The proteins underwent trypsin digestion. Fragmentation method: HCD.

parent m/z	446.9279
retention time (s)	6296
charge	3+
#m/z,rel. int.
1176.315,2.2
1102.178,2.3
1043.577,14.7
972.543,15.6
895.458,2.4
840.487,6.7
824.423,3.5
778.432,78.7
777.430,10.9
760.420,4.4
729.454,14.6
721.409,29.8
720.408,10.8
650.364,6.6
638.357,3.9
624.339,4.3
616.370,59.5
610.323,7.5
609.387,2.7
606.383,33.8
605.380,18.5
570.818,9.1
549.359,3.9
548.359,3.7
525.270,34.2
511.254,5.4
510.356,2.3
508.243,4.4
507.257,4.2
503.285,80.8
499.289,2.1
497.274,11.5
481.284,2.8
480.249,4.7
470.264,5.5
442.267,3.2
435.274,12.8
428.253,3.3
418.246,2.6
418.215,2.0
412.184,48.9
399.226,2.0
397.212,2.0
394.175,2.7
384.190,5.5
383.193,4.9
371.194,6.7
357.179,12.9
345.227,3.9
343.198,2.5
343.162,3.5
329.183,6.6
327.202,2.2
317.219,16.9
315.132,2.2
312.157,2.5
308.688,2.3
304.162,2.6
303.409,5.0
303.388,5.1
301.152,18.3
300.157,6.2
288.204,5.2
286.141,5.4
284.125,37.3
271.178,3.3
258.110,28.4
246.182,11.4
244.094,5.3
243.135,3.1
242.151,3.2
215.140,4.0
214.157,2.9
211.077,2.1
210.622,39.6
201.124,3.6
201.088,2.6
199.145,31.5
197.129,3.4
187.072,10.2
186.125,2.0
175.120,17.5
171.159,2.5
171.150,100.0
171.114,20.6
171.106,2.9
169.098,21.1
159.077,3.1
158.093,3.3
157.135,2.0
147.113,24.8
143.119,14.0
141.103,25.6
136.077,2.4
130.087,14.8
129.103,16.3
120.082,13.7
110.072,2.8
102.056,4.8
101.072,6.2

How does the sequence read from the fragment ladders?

The precursor at m/z 446.9279, charge 3+, has a neutral mass of 1337.762 Da.

For the y series, read from the C-terminus and start from water plus a proton (19.018):
y1 147.113: +128.095 = K
y2 246.182: +99.069 = V
y3 317.219: +71.037 = A
y? 503.285: +186.066 = perhaps W, or A + D, or E + G (order unknown)
y? 616.370: +113.085 = L/I
y? 729.454: +113.084 = L/I
y? 972.543: +243.089 = perhaps D + Q, or E + N, or G + W (order unknown)
y? 1043.577: +71.034 = A
Difference between MH+ and the last y ion: 295.19 = a gap, left open

b ions, from the N-terminus, starting at a proton (1.007):
b2 199.145: +198.138 = a mass that would fit V + V
b? 610.323: +411.178 = a gap, left open

b 199.145 plus y 1043.577 differs from the neutral mass plus two protons by 97.05 = P

These singly charged ions give only part of the sequence: [198.138 Da]PA[243.089 Da]LL[186.066 Da]AVK. L stands for leucine or isoleucine, which have the same mass.

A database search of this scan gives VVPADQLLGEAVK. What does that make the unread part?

Gap 198.138 -> VV (198.137)
Gap 243.089 -> DQ (243.086)
Gap 186.066 -> GE (186.064)
Peptide mass: 1337.755 Da (calculated).

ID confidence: 99%
Explained peaks: y1 +K 147.113, y2 +V 246.182, y3 +A 317.219, y5 +GE 503.285, y6 +L 616.370, y6²⁺ 308.688, y7 +L 729.454, y9 +DQ 972.543, y10 +A 1043.577, y11²⁺ +P 570.818, b2 +VV 199.145, b6 610.323, y1-H2O 129.103, y1-NH3 130.087, y4-H2O 428.253, y8-NH3 840.487, a2 171.150, internal GEA 258.110, internal PAD 284.125, internal LGE 300.157, internal ADQ 315.132, internal DQL 357.179, internal LGEA 371.194, internal VPAD 383.193, internal PADQ 412.184, internal DQLL 470.264, internal PADQL 525.270, internal PADQLL 638.357, immonium Q 101.072, immonium E 102.056
Probably mixed in: LGDGLFLR, charge 2, m/z 445.76; its peaks: b2 171.114, y1 175.120, b3 286.141, y2 288.204, b4 343.162, y3 435.274, y4 548.359, y5 605.380, y6 720.408, y7 777.430